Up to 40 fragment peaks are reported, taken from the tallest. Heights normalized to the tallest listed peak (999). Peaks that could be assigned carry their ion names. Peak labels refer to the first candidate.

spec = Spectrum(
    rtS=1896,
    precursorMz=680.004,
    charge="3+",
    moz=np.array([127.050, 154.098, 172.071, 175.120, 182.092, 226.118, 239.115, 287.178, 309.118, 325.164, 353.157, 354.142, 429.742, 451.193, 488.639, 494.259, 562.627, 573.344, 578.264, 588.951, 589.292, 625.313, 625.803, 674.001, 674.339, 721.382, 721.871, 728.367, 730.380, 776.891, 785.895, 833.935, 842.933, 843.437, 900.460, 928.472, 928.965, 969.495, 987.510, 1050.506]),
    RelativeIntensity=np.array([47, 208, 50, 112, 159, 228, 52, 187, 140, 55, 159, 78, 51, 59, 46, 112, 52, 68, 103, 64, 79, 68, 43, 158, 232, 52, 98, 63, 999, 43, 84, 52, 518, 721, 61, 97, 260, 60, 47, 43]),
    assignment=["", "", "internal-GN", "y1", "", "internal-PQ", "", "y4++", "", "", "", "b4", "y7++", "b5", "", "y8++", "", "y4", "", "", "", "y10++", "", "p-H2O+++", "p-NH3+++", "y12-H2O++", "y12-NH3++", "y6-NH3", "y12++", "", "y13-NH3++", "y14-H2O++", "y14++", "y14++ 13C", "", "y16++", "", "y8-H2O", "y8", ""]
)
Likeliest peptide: [-17.0265]-QAGNPQPIFDEIGDLRER 0.99
Formula: C88H136N26O30
Calculated monoisotopic mass: 2036.9916 Da
Intensity explained: 72%
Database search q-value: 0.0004
Source protein: Trimethylamine methyltransferase (CPZ25_013865, A0A4P9C9U6)
Taxon: Eubacterium maltosivorans
Neutral mass: 2036.990 Da
Stretches of unproven order: Q1-A2, G3-N4, P7-I8, F9-D10, I12-D14, L15-E17

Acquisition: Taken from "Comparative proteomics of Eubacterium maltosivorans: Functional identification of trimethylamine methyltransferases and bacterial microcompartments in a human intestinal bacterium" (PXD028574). organism=Eubacterium maltosivorans. Cell pellets were sonicated, reduced (DTT), denatured (urea), alkylated (acrylamide), cleaned up by PAC on speedbeads, trypsin-digested overnight; peptides analysed by nanoLC-MS/MS on an Orbitrap Exploris 480. Conditions of this sample: material: cells; medium: basal medium with 2.5 g/L peptone and 2.5 g/L yeast extract; treatment: betaine; dose: 20 mM; time: late exponential phase. Cleaved with trypsin. Instrument used: Orbitrap Exploris 480. Fragmentation used: HCD.